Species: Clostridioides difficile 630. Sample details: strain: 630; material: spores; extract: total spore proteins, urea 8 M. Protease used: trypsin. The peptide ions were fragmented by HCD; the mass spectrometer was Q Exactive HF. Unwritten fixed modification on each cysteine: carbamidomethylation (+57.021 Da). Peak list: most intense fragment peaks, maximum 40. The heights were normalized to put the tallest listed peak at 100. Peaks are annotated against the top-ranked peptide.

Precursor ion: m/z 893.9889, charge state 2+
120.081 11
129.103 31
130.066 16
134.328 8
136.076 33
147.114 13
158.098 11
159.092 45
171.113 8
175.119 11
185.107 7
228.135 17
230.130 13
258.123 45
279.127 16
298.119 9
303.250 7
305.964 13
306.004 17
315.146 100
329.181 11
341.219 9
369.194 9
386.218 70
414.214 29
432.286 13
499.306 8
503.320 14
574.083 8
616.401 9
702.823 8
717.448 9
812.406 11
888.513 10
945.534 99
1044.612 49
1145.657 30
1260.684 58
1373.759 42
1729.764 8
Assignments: 129.103 = y1-H2O; 147.114 = y1; 159.092 = immonium W; 228.135 = internal AGV; 230.130 = a2; 258.123 = b2; 315.146 = b3; 329.181 = internal NTL; 341.219 = internal AGVI; 386.218 = a4; 414.214 = b4; 432.286 = y4; 503.320 = y5; 616.401 = y6; 717.448 = y7; 888.513 = y9; 945.534 = y10; 1044.612 = y11; 1145.657 = y12; 1260.684 = y13; 1373.759 = y14
First choice: WAGVIDTVGGNTLATAIK 0.99
PTMs: none
Chemical formula: C80H131N21O25
Monoisotopic mass: 1785.9625 Da
Error: +0.4 ppm
Share of listed intensity explained: 77%
Cleavages seen: 13 of 17
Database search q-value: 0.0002
Protein: Zinc-binding dehydrogenase (CD630_28430, Q183S7)
Protein positions: 218-235
Species: Clostridioides difficile